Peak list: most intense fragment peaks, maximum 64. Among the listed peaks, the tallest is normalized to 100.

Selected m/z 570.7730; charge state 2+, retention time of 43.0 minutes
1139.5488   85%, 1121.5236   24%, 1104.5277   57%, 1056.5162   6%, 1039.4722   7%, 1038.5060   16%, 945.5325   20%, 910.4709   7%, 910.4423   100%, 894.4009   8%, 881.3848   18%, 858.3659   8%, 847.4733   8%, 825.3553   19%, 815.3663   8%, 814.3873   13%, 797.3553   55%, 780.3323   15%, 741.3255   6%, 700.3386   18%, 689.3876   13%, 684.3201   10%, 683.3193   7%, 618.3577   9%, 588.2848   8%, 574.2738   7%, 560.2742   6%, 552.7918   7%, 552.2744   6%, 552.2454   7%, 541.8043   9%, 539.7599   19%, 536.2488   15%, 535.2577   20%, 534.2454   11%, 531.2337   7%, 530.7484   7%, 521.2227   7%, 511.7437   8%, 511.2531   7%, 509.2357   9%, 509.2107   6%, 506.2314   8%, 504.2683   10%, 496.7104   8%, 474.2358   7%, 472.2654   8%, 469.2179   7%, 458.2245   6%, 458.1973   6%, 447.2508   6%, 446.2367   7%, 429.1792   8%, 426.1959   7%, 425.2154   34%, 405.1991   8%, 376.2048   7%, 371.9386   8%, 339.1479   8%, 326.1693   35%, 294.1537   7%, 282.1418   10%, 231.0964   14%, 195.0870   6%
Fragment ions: y3 +SYR (425.2154), y5 +FQ (700.3386), y6 +N(-17.03) (797.3553), y7 +L (910.4423), y8 +E (1039.4722), b2 +TE (231.0964), y4-H2O (535.2577), y4-NH3 (536.2488), y5-NH3 (683.3193), y6-NH3 (780.3323), b3-H2O (326.1693)
Putative peptide: TELN(-17.03)FQSYR
Reliability: toss-up, 60%
Lower-ranked matches: TELNFQ(-17.03)SYR (long shot, 15%)

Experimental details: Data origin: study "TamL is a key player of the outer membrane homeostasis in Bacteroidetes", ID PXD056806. The origin of the sample is Flavobacterium johnsoniae. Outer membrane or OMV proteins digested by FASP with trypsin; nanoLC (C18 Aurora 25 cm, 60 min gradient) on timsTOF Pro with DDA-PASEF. Conditions of this sample: medium: CYE medium. Peptides were produced with trypsin as the protease. The spectra were recorded on timsTOF Pro.